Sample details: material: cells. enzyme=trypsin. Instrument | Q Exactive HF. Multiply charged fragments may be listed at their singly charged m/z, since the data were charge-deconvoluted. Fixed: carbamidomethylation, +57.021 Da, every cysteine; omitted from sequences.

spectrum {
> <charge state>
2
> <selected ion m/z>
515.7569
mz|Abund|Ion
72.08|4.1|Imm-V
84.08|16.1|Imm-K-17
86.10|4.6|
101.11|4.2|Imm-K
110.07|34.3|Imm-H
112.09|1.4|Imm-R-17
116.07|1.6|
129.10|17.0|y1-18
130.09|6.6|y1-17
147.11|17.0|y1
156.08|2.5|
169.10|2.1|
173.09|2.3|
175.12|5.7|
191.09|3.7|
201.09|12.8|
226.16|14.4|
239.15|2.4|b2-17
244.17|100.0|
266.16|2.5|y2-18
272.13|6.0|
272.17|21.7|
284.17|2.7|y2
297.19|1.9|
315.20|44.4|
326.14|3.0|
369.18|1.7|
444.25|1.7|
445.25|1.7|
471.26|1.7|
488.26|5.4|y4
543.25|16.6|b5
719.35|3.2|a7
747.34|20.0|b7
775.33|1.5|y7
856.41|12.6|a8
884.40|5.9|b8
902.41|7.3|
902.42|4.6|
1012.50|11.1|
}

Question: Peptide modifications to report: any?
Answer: No modification to report.

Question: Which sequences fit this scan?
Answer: VRDGDFGHK 0.99

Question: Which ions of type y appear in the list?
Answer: y1, y2, y4 and y7.